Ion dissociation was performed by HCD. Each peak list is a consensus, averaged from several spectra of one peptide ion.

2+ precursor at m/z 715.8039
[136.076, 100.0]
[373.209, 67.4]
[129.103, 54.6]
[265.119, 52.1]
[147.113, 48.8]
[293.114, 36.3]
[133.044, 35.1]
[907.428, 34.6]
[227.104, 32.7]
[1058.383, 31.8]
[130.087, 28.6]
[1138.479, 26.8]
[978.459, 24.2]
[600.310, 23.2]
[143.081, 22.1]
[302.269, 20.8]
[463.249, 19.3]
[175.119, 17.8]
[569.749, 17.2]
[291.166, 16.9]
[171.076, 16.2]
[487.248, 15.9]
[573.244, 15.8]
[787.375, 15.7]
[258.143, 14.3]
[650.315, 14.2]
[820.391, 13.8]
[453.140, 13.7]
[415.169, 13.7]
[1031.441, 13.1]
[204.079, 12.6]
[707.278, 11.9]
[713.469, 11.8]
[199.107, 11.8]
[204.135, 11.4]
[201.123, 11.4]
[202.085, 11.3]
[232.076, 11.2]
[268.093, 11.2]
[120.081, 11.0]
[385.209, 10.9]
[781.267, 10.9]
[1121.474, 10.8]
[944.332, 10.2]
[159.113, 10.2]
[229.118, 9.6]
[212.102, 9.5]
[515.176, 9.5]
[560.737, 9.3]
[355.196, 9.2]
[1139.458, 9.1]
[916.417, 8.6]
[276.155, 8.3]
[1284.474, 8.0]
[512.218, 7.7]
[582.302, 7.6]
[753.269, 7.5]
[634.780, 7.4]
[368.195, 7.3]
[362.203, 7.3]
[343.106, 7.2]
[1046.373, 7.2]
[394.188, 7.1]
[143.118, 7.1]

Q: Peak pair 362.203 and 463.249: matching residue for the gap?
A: Spacing 101.046 -> threonine (T), residue mass 101.048.

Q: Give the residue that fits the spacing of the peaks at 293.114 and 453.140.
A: Difference 160.026, in line with cysteine (C) with carbamidomethylation (residue mass 160.031).

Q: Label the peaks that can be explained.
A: 129.103: y1-H2O+, 130.087: y1-NH3+, 133.044: imm. C(cam), 136.076: imm. Y, 147.113: y1+, 204.079: int C(+57.02)A-CO, 204.135: y2+, 232.076: int C(+57.02)A, 265.119: a2+, 291.166: y3+, 293.114: b2+, 362.203: y4+, 453.140: b3+, 463.249: y5+, 560.737: y11-H2O++, 569.749: y11++, 582.302: y6-H2O+, 600.310: y6+, 707.278: precursor-NH3++, 820.391: y8+, 907.428: y9+, 978.459: y10+, 1121.474: y11-NH3+, 1138.479: y11+, 1284.474: b12+

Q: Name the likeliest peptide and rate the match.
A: YEC(+57.02)ASGYHTASGK, 99%

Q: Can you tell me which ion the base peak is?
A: m/z 136.076 represents imm. Y, namely the immonium ion of tyrosine.

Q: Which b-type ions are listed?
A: b2, b3 and b12.

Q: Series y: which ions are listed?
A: y1, y2, y3, y4, y5, y6, y8, y9, y10 and y11.

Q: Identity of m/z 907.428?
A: What appears at m/z 907.428 is y9+, namely the last 9 residues (SGYHTASGK), charge 1+.